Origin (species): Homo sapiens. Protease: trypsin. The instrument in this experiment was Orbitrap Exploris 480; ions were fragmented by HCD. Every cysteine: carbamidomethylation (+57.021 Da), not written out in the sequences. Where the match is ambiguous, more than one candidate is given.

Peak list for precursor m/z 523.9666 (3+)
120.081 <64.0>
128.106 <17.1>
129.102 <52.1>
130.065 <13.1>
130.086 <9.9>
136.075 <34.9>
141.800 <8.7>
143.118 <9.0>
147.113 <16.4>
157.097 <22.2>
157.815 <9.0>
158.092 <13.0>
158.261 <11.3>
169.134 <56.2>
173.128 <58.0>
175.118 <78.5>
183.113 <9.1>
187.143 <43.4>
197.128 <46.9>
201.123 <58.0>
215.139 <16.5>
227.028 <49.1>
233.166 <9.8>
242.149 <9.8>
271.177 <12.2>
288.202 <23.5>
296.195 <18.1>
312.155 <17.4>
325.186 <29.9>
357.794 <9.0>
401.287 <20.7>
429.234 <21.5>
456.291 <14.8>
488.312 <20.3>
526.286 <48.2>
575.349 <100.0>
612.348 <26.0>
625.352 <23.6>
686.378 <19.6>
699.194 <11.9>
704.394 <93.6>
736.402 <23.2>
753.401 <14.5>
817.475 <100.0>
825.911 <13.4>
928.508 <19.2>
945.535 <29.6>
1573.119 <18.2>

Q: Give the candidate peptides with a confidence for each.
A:
1. VTLDPVQLESSLLR [0.99]

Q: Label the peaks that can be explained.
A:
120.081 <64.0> [unknown]
128.106 <17.1> [unknown]
129.102 <52.1> [unknown]
130.065 <13.1> [unknown]
130.086 <9.9> [unknown]
136.075 <34.9> [unknown]
141.800 <8.7> [unknown]
143.118 <9.0> [unknown]
147.113 <16.4> [unknown]
157.097 <22.2> [unknown]
157.815 <9.0> [unknown]
158.092 <13.0> [y1-NH3+]
158.261 <11.3> [unknown]
169.134 <56.2> [int(PV-CO)]
173.128 <58.0> [a2+]
175.118 <78.5> [y1+]
183.113 <9.1> [b2-H2O+]
187.143 <43.4> [int(TL-CO)]
197.128 <46.9> [int(PV)]
201.123 <58.0> [b2+]
215.139 <16.5> [int(TL)]
227.028 <49.1> [unknown]
233.166 <9.8> [unknown]
242.149 <9.8> [int(QL)]
271.177 <12.2> [y2-NH3+]
288.202 <23.5> [y2+]
296.195 <18.1> [b3-H2O+]
312.155 <17.4> [int(DPV)]
325.186 <29.9> [int(PVQ)]
357.794 <9.0> [unknown]
401.287 <20.7> [y3+]
429.234 <21.5> [b4+]
456.291 <14.8> [unknown]
488.312 <20.3> [unknown]
526.286 <48.2> [b5+]
575.349 <100.0> [y5+]
612.348 <26.0> [unknown]
625.352 <23.6> [b6+]
686.378 <19.6> [y6-H2O+]
699.194 <11.9> [unknown]
704.394 <93.6> [y6+]
736.402 <23.2> [unknown]
753.401 <14.5> [unknown]
817.475 <100.0> [y7+]
825.911 <13.4> [unknown]
928.508 <19.2> [y8-NH3+]
945.535 <29.6> [y8+]
1573.119 <18.2> [unknown]